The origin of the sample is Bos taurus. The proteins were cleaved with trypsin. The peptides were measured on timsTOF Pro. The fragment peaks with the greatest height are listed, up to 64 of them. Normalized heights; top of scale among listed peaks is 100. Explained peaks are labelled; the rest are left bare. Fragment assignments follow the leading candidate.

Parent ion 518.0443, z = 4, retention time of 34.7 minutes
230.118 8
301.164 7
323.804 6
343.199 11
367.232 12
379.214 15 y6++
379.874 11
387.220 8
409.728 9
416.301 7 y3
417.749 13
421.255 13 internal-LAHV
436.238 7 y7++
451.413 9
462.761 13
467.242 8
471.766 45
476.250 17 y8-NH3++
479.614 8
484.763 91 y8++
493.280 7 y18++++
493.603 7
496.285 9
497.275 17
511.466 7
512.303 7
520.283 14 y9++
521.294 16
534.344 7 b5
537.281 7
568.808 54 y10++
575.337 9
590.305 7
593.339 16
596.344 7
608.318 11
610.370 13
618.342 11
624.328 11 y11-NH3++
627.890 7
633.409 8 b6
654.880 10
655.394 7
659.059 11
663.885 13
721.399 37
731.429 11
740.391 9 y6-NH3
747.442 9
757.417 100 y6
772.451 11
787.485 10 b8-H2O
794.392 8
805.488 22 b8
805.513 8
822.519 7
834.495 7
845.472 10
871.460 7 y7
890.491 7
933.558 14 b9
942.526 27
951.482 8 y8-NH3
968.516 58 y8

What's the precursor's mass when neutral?
2068.148 Da, the result of (m/z minus 1.00728) times 4.

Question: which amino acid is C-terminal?
R (arginine).

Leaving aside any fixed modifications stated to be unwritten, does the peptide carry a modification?
No modifications to list.

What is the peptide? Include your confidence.
VILAHVTAQPAPNPEDLKR, 99%